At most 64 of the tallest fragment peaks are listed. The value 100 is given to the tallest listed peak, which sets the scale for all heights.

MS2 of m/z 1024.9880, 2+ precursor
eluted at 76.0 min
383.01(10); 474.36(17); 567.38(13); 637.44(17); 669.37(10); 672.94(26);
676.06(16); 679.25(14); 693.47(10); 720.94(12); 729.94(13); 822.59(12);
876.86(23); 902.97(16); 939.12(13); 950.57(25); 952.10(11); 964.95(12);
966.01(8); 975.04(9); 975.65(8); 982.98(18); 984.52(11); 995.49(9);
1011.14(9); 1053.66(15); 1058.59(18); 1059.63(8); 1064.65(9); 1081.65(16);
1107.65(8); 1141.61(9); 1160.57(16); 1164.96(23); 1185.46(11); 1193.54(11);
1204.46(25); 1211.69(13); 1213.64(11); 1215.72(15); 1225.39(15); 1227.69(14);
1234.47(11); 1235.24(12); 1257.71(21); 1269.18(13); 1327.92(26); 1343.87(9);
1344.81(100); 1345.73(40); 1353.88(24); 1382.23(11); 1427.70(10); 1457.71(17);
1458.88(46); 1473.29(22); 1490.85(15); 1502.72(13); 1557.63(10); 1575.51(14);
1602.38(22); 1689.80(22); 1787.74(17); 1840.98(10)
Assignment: [Formyl]-DTSC[Carbamidomethyl]VNPPTVQNAYIVSR
Probability correct: 0.75
Other contenders: DT[Formyl]SC[Carbamidomethyl]VNPPTVQNAYIVSR (0.05)
Same sequence; the site is what is uncertain.
Observed mass: 2047.961 Da
Fragment assignments (top candidate): 474.36: y4, 637.44: y5, 672.94: y12²⁺, 729.94: y13²⁺, 822.59: y7, 902.97: y16²⁺, 950.57: y8, 1227.69: b11, 1344.81: y12, 1345.73: y12 M+1, 1458.88: y13, 1557.63: b14-H2O, 1787.74: b16

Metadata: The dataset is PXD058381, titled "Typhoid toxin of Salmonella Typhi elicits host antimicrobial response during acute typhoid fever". The biological material was derived from Homo sapiens. Plasma proteomics of human participants challenged with wild-type toxigenic or toxin-negative Salmonella Typhi, compared with uninfected baseline samples. The study asks which host proteins are released in response to typhoid toxin during bacteraemia. The sample: material: blood plasma, immunodepleted of 14 abundant proteins. Enzyme used for proteolysis: trypsin. The mass spectrometer used was LTQ Orbitrap Elite, with CID as the fragmentation method. The fragment scans are low resolution (about ±0.5 m/z).